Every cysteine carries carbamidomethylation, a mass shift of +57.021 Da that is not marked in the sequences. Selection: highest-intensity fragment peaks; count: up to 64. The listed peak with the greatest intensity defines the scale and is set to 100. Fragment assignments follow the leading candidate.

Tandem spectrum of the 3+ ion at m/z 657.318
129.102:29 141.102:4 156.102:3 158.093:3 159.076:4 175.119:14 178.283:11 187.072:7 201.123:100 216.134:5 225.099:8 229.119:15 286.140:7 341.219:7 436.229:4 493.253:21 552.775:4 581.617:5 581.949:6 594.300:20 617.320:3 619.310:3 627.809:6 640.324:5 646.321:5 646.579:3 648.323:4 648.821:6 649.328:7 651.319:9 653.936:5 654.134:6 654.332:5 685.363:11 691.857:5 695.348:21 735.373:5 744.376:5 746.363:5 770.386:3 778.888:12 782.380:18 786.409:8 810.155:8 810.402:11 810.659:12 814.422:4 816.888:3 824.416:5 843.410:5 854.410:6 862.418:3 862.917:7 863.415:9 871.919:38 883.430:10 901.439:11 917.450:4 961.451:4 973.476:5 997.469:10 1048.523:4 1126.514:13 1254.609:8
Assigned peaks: y(1)-NH3 (158.093) | y(1) (175.119) | b(2) (225.099) | y(12)-H2O(2+) (648.821) | y(12)-H2O(2+) isotope (649.328) | p-H2O(3+) (651.319) | y(6) (685.363) | y(7) (786.409) | y(16)(2+) (816.888) | y(8)-H2O (883.430) | y(8) (901.439)
Assignment: HSLSGSSPGMKDTPQTPSR, very likely, 90%
Modifications: none; Chemical formula: C80H132N26O30S; Theoretical neutral mass: 1968.9323 Da; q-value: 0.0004; Species: Mus musculus; Observed mass: 1968.932 Da
Probable second peptide in the scan: DIGESSKKENTSTTGGFGR (3+, m/z 657.65): b(2) (229.119) | b(3) (286.140) | y(4) (436.229) | y(5) (493.253) | y(6) (594.300) | y(7) (695.348) | y(8) (782.380) | y(10) (997.469) | y(11) (1126.514) | y(12) (1254.609)

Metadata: The biological source of the sample is Mus musculus. Sample conditions: material: chromatoid body from testis; genotype: control (Smg6 floxed, Ngn3-Cre negative); extract: DDX4 immunoprecipitation (chromatoid body isolation). The proteins were cleaved with trypsin. Spectra from LTQ Orbitrap Elite, fragmentation method HCD.